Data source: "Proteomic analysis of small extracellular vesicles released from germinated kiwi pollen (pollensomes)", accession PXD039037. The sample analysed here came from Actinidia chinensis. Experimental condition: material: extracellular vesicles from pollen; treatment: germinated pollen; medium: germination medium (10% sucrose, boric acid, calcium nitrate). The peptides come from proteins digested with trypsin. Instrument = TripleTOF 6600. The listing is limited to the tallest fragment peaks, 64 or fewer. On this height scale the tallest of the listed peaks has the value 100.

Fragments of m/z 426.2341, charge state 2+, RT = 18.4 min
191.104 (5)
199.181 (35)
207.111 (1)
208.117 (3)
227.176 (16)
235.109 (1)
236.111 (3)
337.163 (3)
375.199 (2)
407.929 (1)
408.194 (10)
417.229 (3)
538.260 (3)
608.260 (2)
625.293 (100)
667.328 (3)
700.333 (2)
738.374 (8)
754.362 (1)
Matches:
  LISYNNK, probability 0.50
  LLSYNNK, probability 0.50
Fragment matches (top candidate): 199.181 a2+, 227.176 b2+, 375.199 y3+, 417.229 precursor-H2O++, 538.260 y4+, 608.260 y5-NH3+, 625.293 y5+, 738.374 y6+